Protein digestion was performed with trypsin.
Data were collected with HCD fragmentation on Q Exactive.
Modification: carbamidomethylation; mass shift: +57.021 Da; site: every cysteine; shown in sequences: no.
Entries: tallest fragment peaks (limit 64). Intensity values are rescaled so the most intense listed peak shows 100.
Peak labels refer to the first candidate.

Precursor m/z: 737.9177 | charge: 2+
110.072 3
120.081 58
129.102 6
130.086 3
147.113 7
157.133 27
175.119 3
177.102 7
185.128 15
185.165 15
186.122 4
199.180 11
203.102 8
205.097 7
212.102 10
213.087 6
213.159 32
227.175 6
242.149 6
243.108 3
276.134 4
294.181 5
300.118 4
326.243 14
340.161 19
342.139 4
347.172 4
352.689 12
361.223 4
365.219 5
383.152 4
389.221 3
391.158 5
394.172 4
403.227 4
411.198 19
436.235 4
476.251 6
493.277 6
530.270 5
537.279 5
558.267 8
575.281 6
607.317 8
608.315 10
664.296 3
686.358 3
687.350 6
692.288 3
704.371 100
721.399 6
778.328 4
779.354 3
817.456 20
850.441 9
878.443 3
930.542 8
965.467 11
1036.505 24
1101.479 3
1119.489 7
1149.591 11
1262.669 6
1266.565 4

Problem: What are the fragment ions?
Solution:
* 175.119 = y1
* 537.279 = y5
* 608.315 = y6
* 721.399 = y7
* 850.441 = y8
* 965.467 = y9
* 1036.505 = y10
* 1149.591 = y11
* 1262.669 = y12
* 213.159 = b2
* 326.243 = b3
* 704.371 = y7-NH3
* 352.689 = y7-NH3 2+
* 185.165 = a2
* 157.133 = int. IA-CO
* 177.102 = int. GF-CO
* 185.128 = int. IA
* 199.180 = int. LL-CO
* 205.097 = int. GF
* 227.175 = int. LL
* 120.081 = imm(F)

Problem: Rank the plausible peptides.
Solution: {"VLLIADEIATGFGR": "near certain"}

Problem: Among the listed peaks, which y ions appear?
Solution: y1, y5, y6, y7, y8, y9, y10, y11 and y12.